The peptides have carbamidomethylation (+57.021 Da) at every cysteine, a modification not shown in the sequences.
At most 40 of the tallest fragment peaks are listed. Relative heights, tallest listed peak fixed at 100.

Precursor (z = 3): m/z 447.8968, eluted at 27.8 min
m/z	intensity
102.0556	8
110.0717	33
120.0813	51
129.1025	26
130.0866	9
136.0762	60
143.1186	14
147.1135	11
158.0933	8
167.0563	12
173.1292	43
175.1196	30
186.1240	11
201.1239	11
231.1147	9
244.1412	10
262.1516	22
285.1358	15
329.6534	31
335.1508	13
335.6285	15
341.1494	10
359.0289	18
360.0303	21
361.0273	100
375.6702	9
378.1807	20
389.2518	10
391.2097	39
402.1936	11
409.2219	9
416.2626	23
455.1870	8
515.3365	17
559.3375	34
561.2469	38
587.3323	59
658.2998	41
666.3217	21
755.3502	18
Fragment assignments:
  175.1196 y(1) +R
  335.1508 y(2) +C
  561.2469 y(4) +PE
  658.2998 y(5) +P
  329.6534 y(5)(2+)
  755.3502 y(6) +P
  378.1807 y(6)(2+)
  244.1412 b(2) +SR
  391.2097 b(3) +F
  587.3323 b(5) +PV
  158.0933 y(1)-17
  559.3375 a(5)
  102.0556 immonium E
  120.0813 immonium F
Candidate peptides: {"SRFPVPPPECR": 0.99}
Modifications: only the fixed ones; Error: +2.0 ppm; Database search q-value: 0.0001; Neutral mass: 1340.669 Da

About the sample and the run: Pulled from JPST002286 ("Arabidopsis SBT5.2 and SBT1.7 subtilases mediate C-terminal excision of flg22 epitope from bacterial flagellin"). The digestion used trypsin. MS2 spectra: HCD, acquired on Q Exactive.